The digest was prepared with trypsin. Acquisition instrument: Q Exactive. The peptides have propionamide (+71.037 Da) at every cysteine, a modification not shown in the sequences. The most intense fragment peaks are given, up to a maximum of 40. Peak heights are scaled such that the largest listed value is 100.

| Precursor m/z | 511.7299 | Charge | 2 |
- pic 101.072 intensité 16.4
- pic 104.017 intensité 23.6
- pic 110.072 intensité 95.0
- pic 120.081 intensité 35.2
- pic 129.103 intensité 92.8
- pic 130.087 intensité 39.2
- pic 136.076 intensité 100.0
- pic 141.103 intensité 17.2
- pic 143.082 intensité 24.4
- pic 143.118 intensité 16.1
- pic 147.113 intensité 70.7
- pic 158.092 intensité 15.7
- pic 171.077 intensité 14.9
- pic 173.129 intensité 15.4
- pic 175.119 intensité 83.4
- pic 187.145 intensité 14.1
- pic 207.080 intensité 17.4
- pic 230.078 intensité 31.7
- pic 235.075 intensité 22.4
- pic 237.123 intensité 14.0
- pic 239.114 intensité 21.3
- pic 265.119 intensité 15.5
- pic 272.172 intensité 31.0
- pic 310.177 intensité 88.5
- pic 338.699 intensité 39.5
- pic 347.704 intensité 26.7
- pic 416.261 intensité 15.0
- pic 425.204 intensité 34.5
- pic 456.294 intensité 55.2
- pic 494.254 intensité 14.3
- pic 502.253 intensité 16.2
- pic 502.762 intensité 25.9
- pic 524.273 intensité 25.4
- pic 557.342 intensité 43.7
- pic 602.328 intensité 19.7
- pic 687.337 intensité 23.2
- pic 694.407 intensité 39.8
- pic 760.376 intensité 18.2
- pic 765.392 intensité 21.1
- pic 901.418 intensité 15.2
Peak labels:
y_1-H2O	129.103
y_1-NH3	130.087
imm(Y)	136.076
y_1	147.113
b_2-CH4SO	171.077
a_2	207.080
b_2	235.075
y_2	310.177
y_3	425.204
y_4	524.273
y_5	687.337
Top hit: M[Oxidation]STYVDYK - firm
PTMs: oxidation on M1 | Molecular formula: C45H67N9O16S | Calculated mass: 1021.4426 Da | Mass error: +2.5 ppm | Matched intensity: 39% | Cleavages seen: 6 of 7 | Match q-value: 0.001 | Observed mass: 1021.445 Da | Termini: one end was not made by the enzyme | Stretches of unproven order: M1-S2